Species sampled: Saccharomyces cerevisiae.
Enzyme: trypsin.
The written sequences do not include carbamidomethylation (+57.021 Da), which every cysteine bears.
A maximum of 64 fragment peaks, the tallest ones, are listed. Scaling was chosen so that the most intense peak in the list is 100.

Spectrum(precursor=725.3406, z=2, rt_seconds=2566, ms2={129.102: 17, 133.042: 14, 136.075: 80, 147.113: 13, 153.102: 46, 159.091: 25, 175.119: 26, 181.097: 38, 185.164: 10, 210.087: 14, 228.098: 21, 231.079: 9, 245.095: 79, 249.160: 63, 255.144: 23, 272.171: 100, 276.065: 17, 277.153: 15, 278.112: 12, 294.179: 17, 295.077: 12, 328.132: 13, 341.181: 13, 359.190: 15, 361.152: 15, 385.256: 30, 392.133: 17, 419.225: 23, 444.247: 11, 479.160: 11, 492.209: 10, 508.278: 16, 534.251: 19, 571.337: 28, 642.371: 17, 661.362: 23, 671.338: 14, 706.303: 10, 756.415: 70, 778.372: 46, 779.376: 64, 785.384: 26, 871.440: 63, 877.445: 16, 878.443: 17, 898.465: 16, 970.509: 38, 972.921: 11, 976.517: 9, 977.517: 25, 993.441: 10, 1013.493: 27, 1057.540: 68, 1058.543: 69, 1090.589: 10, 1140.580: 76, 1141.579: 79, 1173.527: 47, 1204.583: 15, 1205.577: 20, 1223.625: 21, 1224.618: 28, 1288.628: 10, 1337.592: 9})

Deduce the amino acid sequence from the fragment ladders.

Precursor: m/z 725.3406; charge: 2+; neutral mass: 1448.667 Da.

y ions: C-terminus first, starting mass water plus a proton (19.018):
y1 147.113: +128.095 = K
y2 294.179: +147.066 = F
y4 508.278: +214.099 = a mass that would fit D + V
y5 671.338: +163.060 = Y
y6 785.384: +114.046 = N
y7 898.465: +113.081 = L/I
y8 1013.493: +115.028 = D
y9 1173.527: +160.034 = C(+57.02)
From the last y ion up to MH+: 276.15 = a mass that would fit L/I + Y

Result: {276.15}CDLNY{214.099}FK, incomplete where a mass is shown. Leu and Ile weigh the same, so both are written L.

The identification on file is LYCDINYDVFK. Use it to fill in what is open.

LY accounts for the 276.15 gap (calc. 276.147).
DV accounts for the 214.099 gap (calc. 214.095).
Whole peptide: calculated 1448.665 Da, measured 1448.667.

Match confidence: near certain
Identified fragments: y(1)-H2O+ (129.102), C(cam) immonium (133.042), Y immonium (136.075), y(1)+ (147.113), a(2)+ (249.160), b(2)+ (277.153), y(2)+ (294.179), y(4)+ (508.278), y(5)+ (671.338), y(6)+ (785.384), y(7)+ (898.465), y(8)+ (1013.493), y(9)+ (1173.527)